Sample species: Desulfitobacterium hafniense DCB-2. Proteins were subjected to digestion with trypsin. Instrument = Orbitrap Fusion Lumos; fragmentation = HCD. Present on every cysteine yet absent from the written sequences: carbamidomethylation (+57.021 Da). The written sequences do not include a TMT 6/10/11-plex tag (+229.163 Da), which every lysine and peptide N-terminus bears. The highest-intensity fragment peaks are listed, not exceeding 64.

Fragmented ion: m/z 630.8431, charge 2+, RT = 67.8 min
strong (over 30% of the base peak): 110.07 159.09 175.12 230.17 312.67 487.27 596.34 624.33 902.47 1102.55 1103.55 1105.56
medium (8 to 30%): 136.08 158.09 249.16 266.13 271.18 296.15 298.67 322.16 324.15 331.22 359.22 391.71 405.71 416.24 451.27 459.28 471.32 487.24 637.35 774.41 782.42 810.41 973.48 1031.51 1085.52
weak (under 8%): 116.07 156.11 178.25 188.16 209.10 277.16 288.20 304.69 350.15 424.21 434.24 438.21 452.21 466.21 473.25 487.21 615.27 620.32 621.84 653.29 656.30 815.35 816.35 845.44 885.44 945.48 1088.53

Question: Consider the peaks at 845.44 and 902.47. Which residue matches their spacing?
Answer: Peak-to-peak difference 57.03; matches glycine (G), residue mass 57.02.

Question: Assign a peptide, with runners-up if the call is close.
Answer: EGAHWYLR [high, 99%]

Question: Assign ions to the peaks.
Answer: 175.12 [y1], 288.20 [y2], 451.27 [y3], 637.35 [y4], 774.41 [y5], 845.44 [y6], 902.47 [y7], 359.22 [b1], 416.24 [b2], 487.27 [b3], 624.33 [b4], 312.67 [b4²⁺], 810.41 [b5], 405.71 [b5²⁺], 973.48 [b6], 487.24 [b6²⁺], 158.09 [y1-NH3], 271.18 [y2-NH3], 434.24 [y3-NH3], 620.32 [y4-NH3], 885.44 [y7-NH3], 331.22 [a1], 459.28 [a3], 596.34 [a4], 782.42 [a5], 945.48 [a6], 621.84 [p-H2O²⁺], 209.10 [int AH], 249.16 [int YL-CO], 266.13 [int GAH], 277.16 [int YL], 296.15 [int HW-CO], 322.16 [int WY-CO], 324.15 [int HW], 350.15 [int WY], 452.21 [int GAHW], 487.21 [int HWY], 110.07 [H immonium], 136.08 [Y immonium], 159.09 [W immonium], 230.17 [cleaved tag]

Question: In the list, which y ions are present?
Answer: y1, y2, y3, y4, y5, y6 and y7.

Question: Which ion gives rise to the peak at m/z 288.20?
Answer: mz=288.20; ion=y2; description=the last 2 residues (LR), charge 1+